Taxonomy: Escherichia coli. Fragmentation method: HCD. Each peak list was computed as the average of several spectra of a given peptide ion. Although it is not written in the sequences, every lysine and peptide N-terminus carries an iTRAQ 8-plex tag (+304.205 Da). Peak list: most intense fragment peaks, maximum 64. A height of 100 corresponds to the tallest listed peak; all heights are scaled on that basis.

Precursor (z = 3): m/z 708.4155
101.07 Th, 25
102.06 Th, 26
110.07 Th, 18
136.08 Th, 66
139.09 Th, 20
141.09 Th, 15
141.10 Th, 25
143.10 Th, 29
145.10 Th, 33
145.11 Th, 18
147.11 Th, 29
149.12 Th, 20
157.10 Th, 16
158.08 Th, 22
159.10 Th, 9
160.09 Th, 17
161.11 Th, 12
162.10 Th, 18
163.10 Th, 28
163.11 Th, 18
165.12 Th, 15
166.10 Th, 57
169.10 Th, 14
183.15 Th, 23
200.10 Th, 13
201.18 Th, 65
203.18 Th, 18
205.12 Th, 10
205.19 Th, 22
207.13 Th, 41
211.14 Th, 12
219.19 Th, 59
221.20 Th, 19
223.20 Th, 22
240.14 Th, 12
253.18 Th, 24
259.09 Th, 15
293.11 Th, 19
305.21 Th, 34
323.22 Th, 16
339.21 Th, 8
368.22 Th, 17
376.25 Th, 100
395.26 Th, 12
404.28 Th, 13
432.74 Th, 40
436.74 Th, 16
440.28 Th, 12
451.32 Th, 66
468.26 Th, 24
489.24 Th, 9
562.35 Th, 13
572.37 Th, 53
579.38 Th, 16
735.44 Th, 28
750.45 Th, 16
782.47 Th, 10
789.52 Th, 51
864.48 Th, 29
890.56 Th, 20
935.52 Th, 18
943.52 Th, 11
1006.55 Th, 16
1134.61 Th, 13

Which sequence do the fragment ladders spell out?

The neutral mass of the precursor (m/z 708.4155, 3+) is 2122.225 Da.

y ions: C-terminus first, starting mass water plus a proton (19.018):
y1 451.32: +432.30 = K(+304.21)
y2 579.38: +128.06 = Q
y4 789.52: +210.14 = possibly L/I + P (order not shown)
y5 890.56: +101.04 = T
From the last y ion to the whole peptide (MH+): 1232.67 = a stretch that the mass alone does not identify

b ions, from the N-terminus, starting at a proton (1.007):
b1 376.25: +375.24 = A with the terminal +304.21
b3 572.37: +196.12 = possibly P + V (order not shown)
b4 735.44: +163.07 = Y
b5 864.48: +129.04 = E
b6 935.52: +71.04 = A
b7 1006.55: +71.03 = A
b8 1134.61: +128.06 = Q

From b 1134.61, y 890.56 and the neutral mass: 99.07 = V

Putting the steps together: A[196.12 Da]YEAAQVT[210.14 Da]QK. This is not a full sequence.

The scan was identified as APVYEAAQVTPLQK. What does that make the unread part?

196.12 Da is PV, whose residues add up to 196.121.
210.14 Da is PL, whose residues add up to 210.137.
Calculated mass 2122.225 Da; observed 2122.225 Da.

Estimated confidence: very high, 99%
Fragment matches: 376.25 [b1], 136.08 [immonium Y], 451.32 [y1], 572.37 [b3], 789.52 [y4], 305.21 [tag ion], 864.48 [b5], 735.44 [b4], 102.06 [immonium E], 101.07 [immonium Q], 890.56 [y5], 935.52 [b6], 579.38 [y2], 1006.55 [b7], 1134.61 [b8], 562.35 [y2-NH3], 395.26 [y4++], 489.24 [internal PVYE], 339.21 [internal PLQ]